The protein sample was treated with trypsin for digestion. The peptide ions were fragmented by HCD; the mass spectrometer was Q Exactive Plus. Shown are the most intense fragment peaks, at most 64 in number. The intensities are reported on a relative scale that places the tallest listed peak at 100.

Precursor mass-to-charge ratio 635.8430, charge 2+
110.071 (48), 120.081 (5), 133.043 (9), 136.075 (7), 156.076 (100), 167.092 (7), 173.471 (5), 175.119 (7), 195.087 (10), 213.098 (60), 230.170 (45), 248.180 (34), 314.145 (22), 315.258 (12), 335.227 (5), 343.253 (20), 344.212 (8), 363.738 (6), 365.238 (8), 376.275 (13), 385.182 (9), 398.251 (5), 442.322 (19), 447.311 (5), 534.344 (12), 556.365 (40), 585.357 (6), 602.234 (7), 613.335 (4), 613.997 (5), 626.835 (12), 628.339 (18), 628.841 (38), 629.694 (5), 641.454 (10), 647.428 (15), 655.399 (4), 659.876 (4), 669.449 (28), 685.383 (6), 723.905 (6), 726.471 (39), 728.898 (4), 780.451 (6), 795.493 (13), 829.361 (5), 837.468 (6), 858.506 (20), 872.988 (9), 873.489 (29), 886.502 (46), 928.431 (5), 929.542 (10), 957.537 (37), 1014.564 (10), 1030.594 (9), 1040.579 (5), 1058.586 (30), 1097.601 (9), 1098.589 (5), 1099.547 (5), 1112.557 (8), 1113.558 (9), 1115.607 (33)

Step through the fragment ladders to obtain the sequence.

Given a precursor m/z of 635.8430 and a charge of 2+, the neutral mass equals 1269.671 Da.

The y series goes from the C-terminus, and its starting value is water plus a proton (19.018):
y1 156.076: +137.058 = H
y2 213.098: +57.022 = G
y3 314.145: +101.047 = T
y4 385.182: +71.037 = A
y6 602.234: +217.052 = a gap that fits C(+57.02) + G (order open)
y8 829.361: +227.127 = a gap that fits A + R, or L/I + N, or Q + V (order open)
y9 928.431: +99.070 = V
Subtracting the last y ion from MH+: 342.25 = L/I with the terminal +229.16

b ladder from the N-terminus, baseline proton = 1.007:
b1 343.253: +342.246 = L/I with the terminal +229.16
b2 442.322: +99.069 = V
b3 556.365: +114.043 = N
b4 669.449: +113.084 = L/I
b5 726.471: +57.022 = G
b6 886.502: +160.031 = C(+57.02)
b7 957.537: +71.035 = A
b8 1058.586: +101.049 = T
b9 1115.607: +57.021 = G
Final b -> MH+ less water: 137.06 = H

Record: peptide (tmt)-LVNLGC(cam)ATGH, matched; mass 1269.670 Da, calculated. Telling L from I takes more than these masses.

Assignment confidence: 99%
Fragment matches:
110.071,immonium H
133.043,immonium C(cam)
156.076,y1
195.087,y2-H2O
213.098,y2
230.170,tag ion
314.145,y3
315.258,a1
343.253,b1
385.182,y4
442.322,b2
556.365,b3
602.234,y6
626.835,parent-H2O^2
641.454,a4
669.449,b4
726.471,b5
829.361,y8
858.506,a6
886.502,b6
928.431,y9
929.542,a7
957.537,b7
1030.594,a8
1040.579,b8-H2O
1058.586,b8
1097.601,b9-H2O
1098.589,b9-NH3
1115.607,b9